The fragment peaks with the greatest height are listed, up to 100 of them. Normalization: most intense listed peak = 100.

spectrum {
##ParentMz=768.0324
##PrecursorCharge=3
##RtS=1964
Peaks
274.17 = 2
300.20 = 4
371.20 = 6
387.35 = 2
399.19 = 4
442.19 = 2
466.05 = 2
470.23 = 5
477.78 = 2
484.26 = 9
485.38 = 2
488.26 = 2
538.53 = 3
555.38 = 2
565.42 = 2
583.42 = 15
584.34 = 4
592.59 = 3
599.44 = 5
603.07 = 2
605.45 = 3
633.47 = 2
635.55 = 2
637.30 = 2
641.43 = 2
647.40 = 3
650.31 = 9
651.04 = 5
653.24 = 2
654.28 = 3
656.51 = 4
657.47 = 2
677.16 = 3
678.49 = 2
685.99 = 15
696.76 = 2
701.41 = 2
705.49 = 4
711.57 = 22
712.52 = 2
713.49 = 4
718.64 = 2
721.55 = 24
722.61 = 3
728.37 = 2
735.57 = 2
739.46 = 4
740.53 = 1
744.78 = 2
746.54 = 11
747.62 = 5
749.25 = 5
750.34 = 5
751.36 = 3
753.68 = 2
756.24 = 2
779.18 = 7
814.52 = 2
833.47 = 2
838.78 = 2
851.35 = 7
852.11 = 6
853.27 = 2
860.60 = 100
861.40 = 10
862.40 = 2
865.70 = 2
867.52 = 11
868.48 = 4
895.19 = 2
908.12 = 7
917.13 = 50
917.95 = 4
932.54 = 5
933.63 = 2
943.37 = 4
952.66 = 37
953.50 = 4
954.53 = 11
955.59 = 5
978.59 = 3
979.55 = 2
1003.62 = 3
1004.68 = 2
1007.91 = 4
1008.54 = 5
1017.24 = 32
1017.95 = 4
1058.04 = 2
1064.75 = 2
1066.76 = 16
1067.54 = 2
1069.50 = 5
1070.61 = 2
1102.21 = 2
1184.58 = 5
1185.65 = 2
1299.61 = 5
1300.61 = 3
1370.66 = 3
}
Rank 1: VAVEALYDAADDDS(-h2o)ATGGPDLVR
Chance of being right: 40%
Other candidates: VAVEALYDAADDDSAT(-h2o)GGPDLVR [25%]; VAVEALYDAADDD(-h2o)SATGGPDLVR [10%]
Neutral mass: 2301.075 Da
Peaks accounted for for the first candidate:
ion	m/z
y3	387.35
b4	399.19
b5	470.23
y4-H2O	484.26
y4-H2O M+1	485.38
b6-H2O	565.42
b6	583.42
b6 M+1	584.34
y5	599.44
y13(2+)	650.31
y6	656.51
y6 M+1	657.47
y14(2+)	685.99
y7	713.49
y15(2+)	721.55
b7	746.54
b7 M+1	747.62
y17(2+)	860.60
y9-H2O	867.52
y18(2+)	917.13
b9	932.54
b9 M+1	933.63
y19(2+)	952.66
y10	954.53
y10 M+1	955.59
b10	1003.62
b10 M+1	1004.68
y20(2+)	1017.24
y21(2+)	1066.76
y11	1069.50
y11 M+1	1070.61
y22(2+)	1102.21
y12	1184.58
y12 M+1	1185.65
y13	1299.61
y13 M+1	1300.61
y14	1370.66

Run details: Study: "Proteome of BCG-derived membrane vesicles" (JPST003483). The sample was prepared from Mycobacterium tuberculosis variant bovis BCG. The proteomes of membrane vesicles (extracellular vesicles) from Mycobacterium bovis BCG were compared between two culture conditions: static culture in Sauton's medium, used for vaccine production, and planktonic culture in Mueller-Hinton II broth. Two samples came from each condition. Recorded for this sample: strain: BCG; material: membrane vesicles; extract: SDS-PAGE in-gel tryptic digest. Digestion of the proteins employed trypsin. Recorded on LTQ Orbitrap Velos Pro. Fragments were measured at unit resolution, so match them within 0.5 m/z.